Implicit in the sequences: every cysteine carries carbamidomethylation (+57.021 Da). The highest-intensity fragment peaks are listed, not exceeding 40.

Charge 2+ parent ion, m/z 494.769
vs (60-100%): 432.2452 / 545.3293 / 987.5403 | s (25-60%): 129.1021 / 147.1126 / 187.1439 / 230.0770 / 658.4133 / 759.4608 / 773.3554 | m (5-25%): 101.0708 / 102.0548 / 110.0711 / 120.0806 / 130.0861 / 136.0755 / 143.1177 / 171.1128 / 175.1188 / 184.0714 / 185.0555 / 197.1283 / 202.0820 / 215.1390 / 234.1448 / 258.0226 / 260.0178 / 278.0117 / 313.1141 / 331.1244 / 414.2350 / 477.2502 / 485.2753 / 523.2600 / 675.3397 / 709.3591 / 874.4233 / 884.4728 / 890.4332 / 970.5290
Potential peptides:
1. NDTILPTSK (99%)
Modifications: none
Theoretical neutral mass: 987.5237 Da
Share of listed intensity explained: 59%
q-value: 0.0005
Precursor neutral mass: 987.523 Da
Residues whose order the peaks leave open: N1-D2, P6-T7
Fragment assignments: 147.1126 = y1; 234.1448 = y2; 432.2452 = y4; 545.3293 = y5; 658.4133 = y6; 759.4608 = y7; 230.0770 = b2; 331.1244 = b3; 129.1021 = y1-18; 130.0861 = y1-17; 414.2350 = y4-18; 313.1141 = b3-18; 202.0820 = a2; 187.1439 = internal TI-28; 197.1283 = internal TI-18; 215.1390 = internal TI

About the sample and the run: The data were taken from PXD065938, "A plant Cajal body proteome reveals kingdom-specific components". Sample organism: Nicotiana benthamiana. Sample details: material: leaf nuclear fractions and isolated Cajal bodies; extract: fluorescence-activated sorted nuclei and particles, crosslink reversed; method: label-free, Orbitrap Exploris 480, top20 HCD; pooled peak list. The sample was digested using trypsin. Fragments with a clear isotope pattern were recalculated as singly charged ions.